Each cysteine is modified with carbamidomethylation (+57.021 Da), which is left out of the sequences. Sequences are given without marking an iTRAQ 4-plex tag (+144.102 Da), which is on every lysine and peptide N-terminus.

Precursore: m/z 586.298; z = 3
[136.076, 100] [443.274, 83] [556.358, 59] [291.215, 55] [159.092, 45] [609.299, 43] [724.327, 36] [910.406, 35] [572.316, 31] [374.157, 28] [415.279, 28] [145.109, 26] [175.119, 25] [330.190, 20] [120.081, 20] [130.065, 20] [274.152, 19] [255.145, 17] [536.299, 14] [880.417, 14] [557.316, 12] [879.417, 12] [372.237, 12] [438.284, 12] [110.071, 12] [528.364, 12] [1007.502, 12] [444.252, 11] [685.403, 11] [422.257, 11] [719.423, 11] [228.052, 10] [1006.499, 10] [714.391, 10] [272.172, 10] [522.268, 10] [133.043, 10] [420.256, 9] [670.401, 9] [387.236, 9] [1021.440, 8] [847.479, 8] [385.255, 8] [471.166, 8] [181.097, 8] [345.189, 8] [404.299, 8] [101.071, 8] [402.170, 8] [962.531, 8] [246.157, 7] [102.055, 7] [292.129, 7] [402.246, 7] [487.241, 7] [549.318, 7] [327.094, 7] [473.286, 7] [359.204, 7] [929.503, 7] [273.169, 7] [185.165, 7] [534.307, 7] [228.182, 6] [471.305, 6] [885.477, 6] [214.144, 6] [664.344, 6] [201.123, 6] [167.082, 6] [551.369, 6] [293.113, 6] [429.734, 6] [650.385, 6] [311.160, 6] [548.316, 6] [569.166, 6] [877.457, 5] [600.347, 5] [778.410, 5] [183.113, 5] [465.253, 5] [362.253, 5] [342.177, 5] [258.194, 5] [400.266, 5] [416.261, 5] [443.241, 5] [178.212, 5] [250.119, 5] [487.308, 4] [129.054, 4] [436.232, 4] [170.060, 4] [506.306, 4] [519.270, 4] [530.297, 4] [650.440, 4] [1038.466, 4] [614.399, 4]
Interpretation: AGGLIYQWDSYSPR
ID confidence: 99%
PTMs: only the fixed ones
Chemical formula: C78[13C]3H117N20[15N]O23
Calculated mass: 1755.8702 Da
Intensity explained: 47%
Cleavages seen: 12 of 13
Protein: Trafficking protein particle complex subunit 4 (Trappc4, Q9ES56)
Species: Mus musculus
Observed mass: 1755.872 Da
Stretches of unproven order: A1-G2
Fragment assignments:
- Q immonium, 101.071
- Y immonium, 136.076
- intact tag, 145.109
- W immonium, 159.092
- y1, 175.119
- y2-NH3, 255.145
- y2, 272.172
- b2, 273.169
- int. YQ, 292.129
- b3, 330.190
- y3-NH3, 342.177
- y3, 359.204
- a4, 415.279
- b4, 443.274
- y4, 522.268
- a5, 528.364
- b5, 556.358
- y5, 609.299
- b6, 719.423
- y6, 724.327
- b7, 847.479
- y7, 910.406
- y8-NH3, 1021.440
- y8, 1038.466

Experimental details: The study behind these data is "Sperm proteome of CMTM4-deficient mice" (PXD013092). Species of origin: Mus musculus. Sample details: material: sperm; itraq mix: Cmtm4 knockout and wild type. The sample was digested using trypsin. The mass spectrometer used for acquisition was Q Exactive.